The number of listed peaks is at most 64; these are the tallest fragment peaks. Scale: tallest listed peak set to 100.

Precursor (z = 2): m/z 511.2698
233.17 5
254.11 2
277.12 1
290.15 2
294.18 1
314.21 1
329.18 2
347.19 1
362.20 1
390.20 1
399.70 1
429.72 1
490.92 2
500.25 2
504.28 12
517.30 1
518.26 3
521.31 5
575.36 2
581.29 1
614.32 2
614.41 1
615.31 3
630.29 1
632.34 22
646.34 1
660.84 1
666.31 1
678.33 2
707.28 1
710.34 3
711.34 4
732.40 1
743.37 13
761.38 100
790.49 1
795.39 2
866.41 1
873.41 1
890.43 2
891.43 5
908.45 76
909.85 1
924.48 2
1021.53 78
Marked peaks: y2 +DR = 290.15; y3 +K(hib) = 504.28; y4 +Q = 632.34; y5 +E = 761.38; y6 +F = 908.45; b3 +IFE = 390.20; b4 +Q = 518.26; b5 +K(hib) = 732.40; y4-H2O = 614.32; y4-NH3 = 615.31; y5-H2O = 743.37; y6-H2O = 890.43; y6-NH3 = 891.43; b4-H2O = 500.25; a2 = 233.17; prec = 1021.53; int. FE = 277.12
Match: IFEQK(hib)DR
Est. probability: 0.90
Competing matches: nothing close
Modified residues: hydroxyisobutyrylation on K5
Molecular formula: C45H72N12O15
Precursor mass error: +1.0 ppm
Bond coverage: 5 of 6
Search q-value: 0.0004
Precursor neutral mass: 1020.525 Da

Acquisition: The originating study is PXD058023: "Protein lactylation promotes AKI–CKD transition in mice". Species: Mus musculus. Digestion enzyme: trypsin. The experiment used timsTOF Pro as its mass spectrometer. Where isotope peaks gave a fragment's charge, it was converted to its singly charged m/z.